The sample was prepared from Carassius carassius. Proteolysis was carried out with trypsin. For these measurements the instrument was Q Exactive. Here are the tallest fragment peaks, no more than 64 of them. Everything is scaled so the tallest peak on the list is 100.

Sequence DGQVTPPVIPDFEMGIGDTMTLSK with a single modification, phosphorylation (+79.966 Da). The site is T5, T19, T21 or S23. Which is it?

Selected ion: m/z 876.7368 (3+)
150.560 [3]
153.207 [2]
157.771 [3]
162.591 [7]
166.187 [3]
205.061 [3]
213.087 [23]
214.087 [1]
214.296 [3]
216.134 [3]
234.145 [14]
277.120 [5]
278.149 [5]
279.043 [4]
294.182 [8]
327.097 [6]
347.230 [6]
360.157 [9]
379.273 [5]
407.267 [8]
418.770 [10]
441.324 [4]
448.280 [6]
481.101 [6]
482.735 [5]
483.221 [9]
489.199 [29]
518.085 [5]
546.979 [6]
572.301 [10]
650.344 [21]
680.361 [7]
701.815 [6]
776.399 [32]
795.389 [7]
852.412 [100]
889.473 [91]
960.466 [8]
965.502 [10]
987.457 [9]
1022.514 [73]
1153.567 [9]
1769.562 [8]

Looking at y8 at 852.412, y9 at 965.502 and y10 at 1022.514, the match is with T5, not with T19. Ion(s) y8 at 852.412, y9 at 965.502 and y10 at 1022.514: match for T5, no match for T21. T5, not S23, is consistent with y2 at 234.145, y8 at 852.412 and y10 at 1022.514. It is on T5, making the peptide DGQVT(+79.97)PPVIPDFEMGIGDTMTLSK.

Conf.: 99%
Explained peaks:
int. PD: 213.087
y2-H2O: 216.134
y2: 234.145
int. FE: 277.120
int. PPV: 294.182
y3: 347.230
int. PDF: 360.157
int. PPVI: 407.267
y4: 448.280
b5-H3PO4: 483.221
int. PDFE: 489.199
y6: 680.361
b8-H3PO4: 776.399
y7: 795.389
y8: 852.412
b9-H3PO4: 889.473
y9: 965.502
b9: 987.457
y10: 1022.514
y11: 1153.567